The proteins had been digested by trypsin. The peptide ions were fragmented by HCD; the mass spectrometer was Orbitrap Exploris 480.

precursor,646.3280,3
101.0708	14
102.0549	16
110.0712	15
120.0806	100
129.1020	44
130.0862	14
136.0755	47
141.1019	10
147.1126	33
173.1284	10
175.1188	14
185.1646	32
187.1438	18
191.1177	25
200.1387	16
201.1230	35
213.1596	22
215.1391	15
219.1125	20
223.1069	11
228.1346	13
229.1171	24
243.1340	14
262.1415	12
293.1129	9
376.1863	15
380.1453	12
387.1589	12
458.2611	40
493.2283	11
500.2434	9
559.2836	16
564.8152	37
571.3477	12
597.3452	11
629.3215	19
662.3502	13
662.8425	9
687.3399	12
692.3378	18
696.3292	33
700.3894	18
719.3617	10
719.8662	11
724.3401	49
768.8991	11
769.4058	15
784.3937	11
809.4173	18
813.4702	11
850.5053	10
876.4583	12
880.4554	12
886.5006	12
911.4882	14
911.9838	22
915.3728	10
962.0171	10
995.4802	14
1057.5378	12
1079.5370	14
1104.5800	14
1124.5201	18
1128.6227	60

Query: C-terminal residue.
Lysine [K].

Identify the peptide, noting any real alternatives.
{"RPSPEELADELEIPVDK": "fairly confident, 90%"}

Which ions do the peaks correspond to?
mz,ion
102.0549,immonium E
129.1020,y1-H2O
130.0862,y1-NH3
147.1126,y1
262.1415,y2
458.2611,y4
571.3477,y5
696.3292,b6
700.3894,y6
809.4173,b7
813.4702,y7
880.4554,b8
995.4802,b9
1057.5378,y9
1124.5201,b10

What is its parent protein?
RNA polymerase sigma factor rpoD (Sigma-A) (BT_1311, Q8A863, Bacteroides thetaiotaomicron), residues 152 to 168; the same sequence is also encoded elsewhere (other genes: 2).